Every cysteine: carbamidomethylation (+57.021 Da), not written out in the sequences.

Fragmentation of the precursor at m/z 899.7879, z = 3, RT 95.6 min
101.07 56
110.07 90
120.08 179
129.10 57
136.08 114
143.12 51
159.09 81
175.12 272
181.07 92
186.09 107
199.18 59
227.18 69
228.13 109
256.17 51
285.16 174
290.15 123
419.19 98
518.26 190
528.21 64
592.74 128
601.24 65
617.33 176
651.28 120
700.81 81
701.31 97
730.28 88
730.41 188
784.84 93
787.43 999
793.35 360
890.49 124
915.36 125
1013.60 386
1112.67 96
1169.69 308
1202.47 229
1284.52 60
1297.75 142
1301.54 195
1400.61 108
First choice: (+43.01)-HYQEEGQGTEVVQGVLLGLVVEDR
ID confidence: 0.99
PTMs: carbamylation on the N-terminus; Elemental formula: C116H185N33O41; Theoretical neutral mass: 2696.3406 Da; Mass error: +0.5 ppm; Share of listed intensity explained: 91%; Backbone bonds with an ion: 17 of 23; Protein's organism: Homo sapiens; Measured neutral mass: 2696.342 Da; Stretches of unproven order: Y2-E4, G6-Q7, G8-E10
Ions assigned: 787.43: y7, 1013.60: y9, 793.35: b14++, 1169.69: y11, 175.12: y1, 1202.47: b10, 1301.54: b11, 518.26: y4, 730.41: y6, 617.33: y5, 285.16: int. VQG, 1297.75: y12, 592.74: b10-H2O++, 915.36: b7, 290.15: y2, 651.28: b11++, 136.08: imm(Y), 228.13: int. VQ, 1400.61: b12, 186.09: int. GQ, 419.19: y3, 701.31: b12++ M+1, 1112.67: y10, 784.84: b14-NH3++, 181.07: b1, 110.07: imm(H), 730.28: b5, 700.81: b12++, 227.18: int. LL, 601.24: b4, 528.21: b9-H2O++, 1284.52: b11-NH3, 199.18: int. LL-CO, 101.07: imm(Q)

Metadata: The analysed material came from Homo sapiens. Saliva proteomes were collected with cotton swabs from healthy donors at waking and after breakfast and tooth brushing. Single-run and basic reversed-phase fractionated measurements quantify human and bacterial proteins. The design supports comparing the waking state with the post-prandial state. Sample conditions: material: saliva; clinical group: healthy; fraction: 1. Proteins were digested with trypsin. Fragmentation method: HCD.